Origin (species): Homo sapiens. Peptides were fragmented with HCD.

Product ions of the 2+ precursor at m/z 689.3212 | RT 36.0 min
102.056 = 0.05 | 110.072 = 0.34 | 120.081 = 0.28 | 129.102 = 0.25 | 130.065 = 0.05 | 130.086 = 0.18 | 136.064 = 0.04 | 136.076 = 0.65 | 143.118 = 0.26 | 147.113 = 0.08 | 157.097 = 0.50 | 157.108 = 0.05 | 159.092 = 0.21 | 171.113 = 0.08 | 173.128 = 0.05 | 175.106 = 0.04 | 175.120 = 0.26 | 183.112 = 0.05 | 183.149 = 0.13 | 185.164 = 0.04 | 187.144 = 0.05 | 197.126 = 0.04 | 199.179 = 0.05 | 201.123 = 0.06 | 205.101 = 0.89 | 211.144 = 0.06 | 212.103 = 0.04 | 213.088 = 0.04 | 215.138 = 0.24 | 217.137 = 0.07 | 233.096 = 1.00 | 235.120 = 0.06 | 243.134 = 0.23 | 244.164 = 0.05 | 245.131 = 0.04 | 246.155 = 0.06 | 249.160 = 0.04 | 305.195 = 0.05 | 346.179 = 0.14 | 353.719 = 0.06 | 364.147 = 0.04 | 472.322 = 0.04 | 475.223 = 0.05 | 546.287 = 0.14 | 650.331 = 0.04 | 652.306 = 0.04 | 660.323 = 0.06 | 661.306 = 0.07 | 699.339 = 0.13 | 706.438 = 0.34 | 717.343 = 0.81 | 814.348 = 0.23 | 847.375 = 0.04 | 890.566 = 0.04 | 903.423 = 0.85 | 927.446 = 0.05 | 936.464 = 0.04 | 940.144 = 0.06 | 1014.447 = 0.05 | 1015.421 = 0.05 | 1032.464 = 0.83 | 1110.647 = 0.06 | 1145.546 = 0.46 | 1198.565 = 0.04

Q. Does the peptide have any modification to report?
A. None.

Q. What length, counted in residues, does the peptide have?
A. 11 residues in total.

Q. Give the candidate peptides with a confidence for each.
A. {"TMIEWGNNWAR": "99%"}

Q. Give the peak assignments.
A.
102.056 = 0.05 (immonium E) | 110.072 = 0.34 (?) | 120.081 = 0.28 (?) | 129.102 = 0.25 (?) | 130.065 = 0.05 (?) | 130.086 = 0.18 (?) | 136.064 = 0.04 (?) | 136.076 = 0.65 (?) | 143.118 = 0.26 (?) | 147.113 = 0.08 (?) | 157.097 = 0.50 (?) | 157.108 = 0.05 (y_1-H2O) | 159.092 = 0.21 (immonium W) | 171.113 = 0.08 (?) | 173.128 = 0.05 (?) | 175.106 = 0.04 (?) | 175.120 = 0.26 (y_1) | 183.112 = 0.05 (?) | 183.149 = 0.13 (?) | 185.164 = 0.04 (?) | 187.144 = 0.05 (?) | 197.126 = 0.04 (?) | 199.179 = 0.05 (?) | 201.123 = 0.06 (?) | 205.101 = 0.89 (a_2) | 211.144 = 0.06 (?) | 212.103 = 0.04 (?) | 213.088 = 0.04 (?) | 215.138 = 0.24 (int(IE-CO)) | 217.137 = 0.07 (int(MI-CO)) | 233.096 = 1.00 (b_2) | 235.120 = 0.06 (?) | 243.134 = 0.23 (int(IE)) | 244.164 = 0.05 (?) | 245.131 = 0.04 (int(MI)) | 246.155 = 0.06 (y_2) | 249.160 = 0.04 (?) | 305.195 = 0.05 (?) | 346.179 = 0.14 (b_3) | 353.719 = 0.06 (?) | 364.147 = 0.04 (?) | 472.322 = 0.04 (?) | 475.223 = 0.05 (b_4) | 546.287 = 0.14 (y_4) | 650.331 = 0.04 (?) | 652.306 = 0.04 (?) | 660.323 = 0.06 (y_5) | 661.306 = 0.07 (b_5) | 699.339 = 0.13 (?) | 706.438 = 0.34 (?) | 717.343 = 0.81 (y_6) | 814.348 = 0.23 (b_7-H2O) | 847.375 = 0.04 (?) | 890.566 = 0.04 (?) | 903.423 = 0.85 (y_7) | 927.446 = 0.05 (?) | 936.464 = 0.04 (?) | 940.144 = 0.06 (?) | 1014.447 = 0.05 (y_8-H2O) | 1015.421 = 0.05 (?) | 1032.464 = 0.83 (y_8) | 1110.647 = 0.06 (?) | 1145.546 = 0.46 (y_9) | 1198.565 = 0.04 (?)